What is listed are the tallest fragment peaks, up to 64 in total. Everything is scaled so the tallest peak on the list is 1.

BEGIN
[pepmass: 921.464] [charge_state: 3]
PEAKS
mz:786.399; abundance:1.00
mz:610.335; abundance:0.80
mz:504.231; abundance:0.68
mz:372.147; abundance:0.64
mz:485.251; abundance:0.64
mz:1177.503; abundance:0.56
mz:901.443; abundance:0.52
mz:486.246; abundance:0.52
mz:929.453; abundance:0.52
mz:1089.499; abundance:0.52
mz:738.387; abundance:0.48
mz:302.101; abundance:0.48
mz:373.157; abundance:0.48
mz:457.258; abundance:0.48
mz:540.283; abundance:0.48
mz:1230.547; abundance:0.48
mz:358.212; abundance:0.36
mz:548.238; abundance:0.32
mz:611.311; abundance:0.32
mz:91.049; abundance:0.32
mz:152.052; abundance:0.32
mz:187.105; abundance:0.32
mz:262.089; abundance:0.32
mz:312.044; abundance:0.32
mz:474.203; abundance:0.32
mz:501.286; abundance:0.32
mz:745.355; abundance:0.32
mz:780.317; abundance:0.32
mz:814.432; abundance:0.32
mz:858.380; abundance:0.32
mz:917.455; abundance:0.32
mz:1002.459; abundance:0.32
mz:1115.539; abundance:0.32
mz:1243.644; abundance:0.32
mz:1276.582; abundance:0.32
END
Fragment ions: 814.432 y6 | 929.453 y7 +D | 786.399 y14^2 | 780.317 b7 | 504.231 b9^2 +AR | 917.455 b18^2
Top hit: ALLEGES[Phospho]ARLAATLGTQADFVVIT[Phospho]R
Confidence in the match: long shot
Competing matches: ALLEGESARLAAT[Phospho]LGTQADFVVIT[Phospho]R, long shot; ALLEGESARLAATLGT[Phospho]QADFVVIT[Phospho]R, long shot
Precursor neutral mass: 2761.370 Da

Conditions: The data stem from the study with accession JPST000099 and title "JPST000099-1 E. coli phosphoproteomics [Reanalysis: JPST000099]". Source species: Escherichia coli. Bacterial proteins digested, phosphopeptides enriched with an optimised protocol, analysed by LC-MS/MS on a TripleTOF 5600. Recorded for this sample: extract: phosphopeptide enrichment. Enzymatic digestion was performed using trypsin. Instrument of acquisition: TripleTOF 5600.